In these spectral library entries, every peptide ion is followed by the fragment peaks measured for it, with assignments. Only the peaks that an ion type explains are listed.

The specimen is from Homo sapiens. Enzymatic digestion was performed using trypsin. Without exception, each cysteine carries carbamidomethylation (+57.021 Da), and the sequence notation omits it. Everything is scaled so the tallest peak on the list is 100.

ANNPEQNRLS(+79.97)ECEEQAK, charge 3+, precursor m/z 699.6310
282.118	7	b3-H2O
283.109	8	b3-NH3
475.256	7	y4
538.242	8	y9-H3PO4 2+
594.246	11	b10-NH3 2+
599.927	14	y14 3+
604.297	9	y5
666.972	15	p-H3PO4 3+
693.957	28	p-NH3 3+
764.334	11	y6
850.854	13	y13 2+
890.878	6	y14-NH3 2+
907.409	9	b8-NH3
956.406	9	y15 2+
1699.771	43	y14-H3PO4
1797.753	100	y14
1911.786	35	y15
2025.818	25	y16
2096.886	44	p
Est. probability: 0.99

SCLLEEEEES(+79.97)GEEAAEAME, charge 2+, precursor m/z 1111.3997
350.139	73	y3
403.164	53	int AEAM
479.186	55	y4
603.250	30	y6-H2O
603.272	26	b5
621.248	100	y6
750.284	20	y7
861.371	14	b7
990.400	59	b8
1103.344	14	y10
1119.459	19	b9
1232.394	10	y11
1672.598	13	b14
1743.626	96	b15
Est. probability: 0.99

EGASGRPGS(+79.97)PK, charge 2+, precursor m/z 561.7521
244.166	13	y2
258.105	9	b3
448.249	10	y10-H3PO4 2+
467.265	19	y5-H3PO4
468.714	12	y9 2+
497.231	16	y10 2+
540.257	11	b6-H2O
552.748	100	p-H2O 2+
558.266	8	b6
565.239	15	y5
623.358	9	y6-H3PO4
761.331	6	y7-NH3
767.421	10	y8-H3PO4
778.357	9	y7
781.360	58	b9-H3PO4
865.387	9	y8
878.418	6	b10-H3PO4
895.469	7	y10-H3PO4
Est. probability: 0.99